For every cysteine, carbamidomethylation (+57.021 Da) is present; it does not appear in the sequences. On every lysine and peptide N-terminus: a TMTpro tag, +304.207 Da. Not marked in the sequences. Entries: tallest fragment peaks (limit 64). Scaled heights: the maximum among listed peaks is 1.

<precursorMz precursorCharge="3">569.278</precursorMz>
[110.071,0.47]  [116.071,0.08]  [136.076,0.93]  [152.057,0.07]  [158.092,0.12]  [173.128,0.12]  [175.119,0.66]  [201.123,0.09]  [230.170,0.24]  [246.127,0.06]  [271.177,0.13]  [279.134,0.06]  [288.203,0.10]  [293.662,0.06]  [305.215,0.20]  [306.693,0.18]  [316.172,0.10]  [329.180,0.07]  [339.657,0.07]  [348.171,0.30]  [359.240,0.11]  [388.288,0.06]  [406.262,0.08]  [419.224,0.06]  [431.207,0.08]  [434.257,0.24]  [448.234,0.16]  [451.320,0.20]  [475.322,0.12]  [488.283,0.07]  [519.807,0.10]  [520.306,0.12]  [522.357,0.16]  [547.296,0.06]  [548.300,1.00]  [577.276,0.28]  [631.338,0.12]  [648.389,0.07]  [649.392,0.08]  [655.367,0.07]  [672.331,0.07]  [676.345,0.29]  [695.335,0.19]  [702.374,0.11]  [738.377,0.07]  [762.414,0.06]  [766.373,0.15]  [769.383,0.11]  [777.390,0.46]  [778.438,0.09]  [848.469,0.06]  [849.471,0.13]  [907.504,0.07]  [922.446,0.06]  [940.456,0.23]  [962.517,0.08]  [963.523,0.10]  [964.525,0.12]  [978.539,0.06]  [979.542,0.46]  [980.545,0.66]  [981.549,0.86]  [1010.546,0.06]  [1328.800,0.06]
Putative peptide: ENM[+15.9949]AYTVECLR
Match confidence: secure
Other contenders: -
Modifications: oxidation on M3; Molecular formula: C65[13C]7H117N17[15N]2O24S2; Share of listed intensity explained: 50%; Source protein: Cytochrome b-c1 complex subunit 2, mitochondrial (UQCRC2, P22695); Organism: Homo sapiens; Observed mass: 1704.812 Da; Order not shown by the fragments: none
Labelled peaks: 136.076 = immonium Y, 158.092 = y1-NH3, 173.128 = internal TV-CO, 175.119 = y1, 201.123 = internal TV, 271.177 = y2-NH3, 288.203 = y2, 305.215 = intact tag, 406.262 = a1, 431.207 = y3-NH3, 434.257 = b1, 448.234 = y3, 520.306 = a2, 548.300 = b2, 577.276 = y4, 631.338 = b3-CH4SO, 676.345 = y5, 695.335 = b3, 702.374 = b4-CH4SO, 738.377 = a4, 766.373 = b4, 777.390 = y6, 922.446 = y7-H2O, 940.456 = y7

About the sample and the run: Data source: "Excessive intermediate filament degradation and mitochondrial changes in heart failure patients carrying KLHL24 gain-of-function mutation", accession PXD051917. Sample from Homo sapiens. Proteins were subjected to digestion with trypsin. Instrument used: Orbitrap Exploris 480. Fragmentation used: HCD.